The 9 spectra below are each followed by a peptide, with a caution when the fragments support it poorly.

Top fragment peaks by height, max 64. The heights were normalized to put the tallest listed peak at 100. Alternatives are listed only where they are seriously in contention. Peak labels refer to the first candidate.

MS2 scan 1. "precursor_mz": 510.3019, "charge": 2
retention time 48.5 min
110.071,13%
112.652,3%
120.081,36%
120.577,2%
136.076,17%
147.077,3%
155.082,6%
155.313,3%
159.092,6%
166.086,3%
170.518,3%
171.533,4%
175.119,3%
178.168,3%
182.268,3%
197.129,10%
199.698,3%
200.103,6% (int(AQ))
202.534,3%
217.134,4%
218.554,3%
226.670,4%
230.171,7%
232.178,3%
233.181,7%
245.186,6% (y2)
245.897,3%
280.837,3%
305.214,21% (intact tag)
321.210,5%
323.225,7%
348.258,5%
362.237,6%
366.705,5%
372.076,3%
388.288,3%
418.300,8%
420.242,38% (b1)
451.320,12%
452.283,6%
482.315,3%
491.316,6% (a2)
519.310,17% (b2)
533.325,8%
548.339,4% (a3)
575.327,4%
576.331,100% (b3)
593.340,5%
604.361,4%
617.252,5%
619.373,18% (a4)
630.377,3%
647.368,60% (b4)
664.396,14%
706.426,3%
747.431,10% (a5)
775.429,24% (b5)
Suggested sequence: (+304.21)-DVGAQIL
Estimated confidence: highly likely
Not ruled out: nothing close
Monoisotopic mass: 1018.5984 Da; Precursor mass error: -8.9 ppm; From protein: Cytosolic non-specific dipeptidase (CNDP2, Q96KP4)

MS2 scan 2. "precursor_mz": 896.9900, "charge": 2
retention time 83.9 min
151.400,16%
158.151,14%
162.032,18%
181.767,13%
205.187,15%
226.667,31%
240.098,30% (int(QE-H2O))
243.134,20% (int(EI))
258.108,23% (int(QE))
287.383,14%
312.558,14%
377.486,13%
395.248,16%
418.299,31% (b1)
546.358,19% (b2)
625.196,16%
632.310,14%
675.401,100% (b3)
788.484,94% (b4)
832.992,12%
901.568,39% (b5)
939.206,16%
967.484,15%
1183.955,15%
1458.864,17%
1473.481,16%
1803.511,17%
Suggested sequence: (+304.21)-IQEIIEQLDVTTS
Estimated confidence: more likely than not
Not ruled out: nothing close

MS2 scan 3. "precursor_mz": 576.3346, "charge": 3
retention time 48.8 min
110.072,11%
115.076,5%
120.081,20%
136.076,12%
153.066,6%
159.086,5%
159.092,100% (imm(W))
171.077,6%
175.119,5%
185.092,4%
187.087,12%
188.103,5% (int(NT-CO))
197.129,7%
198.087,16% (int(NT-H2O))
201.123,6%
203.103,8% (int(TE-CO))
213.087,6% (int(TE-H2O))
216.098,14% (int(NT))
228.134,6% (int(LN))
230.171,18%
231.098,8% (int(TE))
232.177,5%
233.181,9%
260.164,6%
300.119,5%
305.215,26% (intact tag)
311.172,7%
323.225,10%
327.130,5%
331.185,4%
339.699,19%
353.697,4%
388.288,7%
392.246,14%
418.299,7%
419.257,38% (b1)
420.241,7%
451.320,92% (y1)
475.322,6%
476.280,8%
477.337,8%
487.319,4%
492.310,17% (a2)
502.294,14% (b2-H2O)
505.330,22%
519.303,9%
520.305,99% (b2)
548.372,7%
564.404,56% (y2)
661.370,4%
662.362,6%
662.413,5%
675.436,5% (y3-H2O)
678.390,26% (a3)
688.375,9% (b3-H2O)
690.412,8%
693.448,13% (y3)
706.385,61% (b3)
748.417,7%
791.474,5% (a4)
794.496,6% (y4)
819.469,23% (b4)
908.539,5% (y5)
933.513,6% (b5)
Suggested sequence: (+304.21)-NTWLNTELK(+304.21)
Estimated confidence: almost certain
Not ruled out: nothing close
Monoisotopic mass: 1725.9911 Da; Precursor mass error: -5.3 ppm; From protein: Nucleoprotein TPR (TPR, P12270)

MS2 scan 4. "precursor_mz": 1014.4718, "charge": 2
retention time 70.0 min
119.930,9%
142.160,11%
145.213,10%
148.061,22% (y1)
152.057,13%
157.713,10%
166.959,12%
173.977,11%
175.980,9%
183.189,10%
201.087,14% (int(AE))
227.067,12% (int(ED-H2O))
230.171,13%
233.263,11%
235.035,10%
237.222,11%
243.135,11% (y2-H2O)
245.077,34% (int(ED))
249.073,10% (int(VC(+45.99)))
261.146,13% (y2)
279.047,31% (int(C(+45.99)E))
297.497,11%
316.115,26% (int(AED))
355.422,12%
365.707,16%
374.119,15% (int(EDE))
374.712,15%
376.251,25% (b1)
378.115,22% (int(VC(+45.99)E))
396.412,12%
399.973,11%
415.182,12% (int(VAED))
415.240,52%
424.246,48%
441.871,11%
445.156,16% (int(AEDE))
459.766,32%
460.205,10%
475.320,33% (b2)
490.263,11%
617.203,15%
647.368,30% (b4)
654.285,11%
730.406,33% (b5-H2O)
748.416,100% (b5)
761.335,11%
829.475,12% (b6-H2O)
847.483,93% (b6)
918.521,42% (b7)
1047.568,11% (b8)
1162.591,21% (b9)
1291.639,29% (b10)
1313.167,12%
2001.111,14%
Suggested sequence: (+304.21)-AVGDTVAEDEVVC(+45.99)EIE
Estimated confidence: almost certain
Not ruled out: nothing close
Monoisotopic mass: 2026.9400 Da; Precursor mass error: -5.4 ppm; From protein: Dihydrolipoyllysine-residue succinyltransferase component of 2-oxoglutarate dehydrogenase complex, mitochondrial (DLST, P36957)

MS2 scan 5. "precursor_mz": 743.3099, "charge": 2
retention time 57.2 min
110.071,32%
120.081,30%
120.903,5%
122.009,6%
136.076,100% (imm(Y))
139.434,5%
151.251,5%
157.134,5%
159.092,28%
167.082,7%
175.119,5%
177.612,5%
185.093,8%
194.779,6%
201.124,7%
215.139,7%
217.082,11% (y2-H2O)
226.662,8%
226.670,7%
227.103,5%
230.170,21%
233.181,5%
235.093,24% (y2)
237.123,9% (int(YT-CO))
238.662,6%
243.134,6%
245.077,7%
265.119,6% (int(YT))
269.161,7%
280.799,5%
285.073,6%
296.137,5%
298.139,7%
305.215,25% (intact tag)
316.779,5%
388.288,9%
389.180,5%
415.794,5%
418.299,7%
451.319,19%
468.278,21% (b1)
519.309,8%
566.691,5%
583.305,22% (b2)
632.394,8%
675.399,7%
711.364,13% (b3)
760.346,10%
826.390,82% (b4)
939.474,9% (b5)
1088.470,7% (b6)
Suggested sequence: (+304.21)-YDQDLC(+45.99)YTD
Estimated confidence: almost certain
Not ruled out: nothing close
Monoisotopic mass: 1484.6124 Da; Precursor mass error: -4.8 ppm; From protein: 116 kDa U5 small nuclear ribonucleoprotein component (EFTUD2, Q15029)

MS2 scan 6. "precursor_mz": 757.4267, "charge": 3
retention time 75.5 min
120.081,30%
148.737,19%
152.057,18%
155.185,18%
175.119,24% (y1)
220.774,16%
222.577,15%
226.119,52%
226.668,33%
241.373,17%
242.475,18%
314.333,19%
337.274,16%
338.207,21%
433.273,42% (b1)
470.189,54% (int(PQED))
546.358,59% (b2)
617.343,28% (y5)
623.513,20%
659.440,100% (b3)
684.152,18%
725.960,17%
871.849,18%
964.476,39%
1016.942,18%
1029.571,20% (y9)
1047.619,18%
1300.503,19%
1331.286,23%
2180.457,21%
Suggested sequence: (+304.21)-QLLPQEDLEALVMPTLR
Estimated confidence: highly likely
Not ruled out: nothing close
Monoisotopic mass: 2269.2676 Da; Precursor mass error: -4.1 ppm; From protein: Serine/threonine-protein phosphatase 2A 65 kDa regulatory subunit A alpha isoform (PPP2R1A, P30153)

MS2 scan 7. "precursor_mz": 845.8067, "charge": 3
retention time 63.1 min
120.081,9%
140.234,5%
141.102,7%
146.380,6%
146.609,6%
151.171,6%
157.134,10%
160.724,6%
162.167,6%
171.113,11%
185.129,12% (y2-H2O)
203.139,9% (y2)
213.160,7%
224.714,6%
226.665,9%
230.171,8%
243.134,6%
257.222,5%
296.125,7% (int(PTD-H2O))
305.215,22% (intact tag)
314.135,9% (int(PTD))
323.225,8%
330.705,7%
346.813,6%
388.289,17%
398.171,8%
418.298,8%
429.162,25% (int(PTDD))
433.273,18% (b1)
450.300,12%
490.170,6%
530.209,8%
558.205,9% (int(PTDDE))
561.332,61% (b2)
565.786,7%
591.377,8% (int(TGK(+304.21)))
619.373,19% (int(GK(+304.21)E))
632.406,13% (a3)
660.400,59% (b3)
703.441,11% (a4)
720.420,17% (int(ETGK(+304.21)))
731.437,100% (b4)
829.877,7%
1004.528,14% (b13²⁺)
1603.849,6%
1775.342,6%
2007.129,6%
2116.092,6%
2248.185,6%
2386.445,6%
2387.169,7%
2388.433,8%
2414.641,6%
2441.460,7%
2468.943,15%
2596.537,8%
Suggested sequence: (+304.21)-QQVAPTDDETGK(+304.21)ELVLAL
Estimated confidence: highly likely
Not ruled out: nothing close
Monoisotopic mass: 2534.4089 Da; Precursor mass error: -4.2 ppm; From protein: Spectrin alpha chain, non-erythrocytic 1 (SPTAN1, Q13813)

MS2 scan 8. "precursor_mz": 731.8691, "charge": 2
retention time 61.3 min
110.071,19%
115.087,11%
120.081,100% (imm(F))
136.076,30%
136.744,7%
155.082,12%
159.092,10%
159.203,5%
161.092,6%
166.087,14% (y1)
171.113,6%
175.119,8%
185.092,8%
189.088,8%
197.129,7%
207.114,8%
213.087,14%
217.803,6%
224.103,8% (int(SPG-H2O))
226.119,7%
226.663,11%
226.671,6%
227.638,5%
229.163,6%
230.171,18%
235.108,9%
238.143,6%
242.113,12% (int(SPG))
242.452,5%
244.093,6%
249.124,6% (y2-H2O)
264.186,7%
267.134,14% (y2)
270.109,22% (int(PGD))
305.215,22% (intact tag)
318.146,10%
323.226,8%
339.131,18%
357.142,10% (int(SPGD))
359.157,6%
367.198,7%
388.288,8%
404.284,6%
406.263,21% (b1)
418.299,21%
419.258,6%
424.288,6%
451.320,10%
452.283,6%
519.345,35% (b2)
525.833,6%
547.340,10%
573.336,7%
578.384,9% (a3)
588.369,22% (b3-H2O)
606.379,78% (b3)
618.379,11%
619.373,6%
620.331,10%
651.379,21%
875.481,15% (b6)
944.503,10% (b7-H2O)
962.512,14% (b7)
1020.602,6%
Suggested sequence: (+304.21)-TLSPGDSFSTF
Estimated confidence: almost certain
Not ruled out: nothing close
Monoisotopic mass: 1461.7312 Da; Precursor mass error: -5.2 ppm; From protein: Omega-amidase NIT2 (NIT2, Q9NQR4)

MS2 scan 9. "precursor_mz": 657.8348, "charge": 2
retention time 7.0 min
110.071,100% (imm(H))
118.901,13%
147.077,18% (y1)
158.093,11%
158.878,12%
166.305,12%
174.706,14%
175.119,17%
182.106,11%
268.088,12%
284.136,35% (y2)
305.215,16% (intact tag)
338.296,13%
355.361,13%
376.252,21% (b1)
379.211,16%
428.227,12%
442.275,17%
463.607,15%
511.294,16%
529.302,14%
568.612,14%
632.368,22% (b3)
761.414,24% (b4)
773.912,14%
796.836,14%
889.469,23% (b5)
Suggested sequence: (+304.21)-AQQEQAAHQ
Estimated confidence: almost certain
Not ruled out: nothing close
Monoisotopic mass: 1313.6649 Da; Precursor mass error: -7.5 ppm; From protein: Transforming acidic coiled-coil-containing protein 2 (TACC2, O95359)

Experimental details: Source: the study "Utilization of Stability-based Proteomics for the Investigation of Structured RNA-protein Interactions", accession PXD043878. Sample: Homo sapiens. Conditions of this sample: strain: LNCaP; material: nuclear lysate. Digestion of the proteins employed trypsin. MS instrument: Orbitrap Exploris 480 | fragmentation: HCD.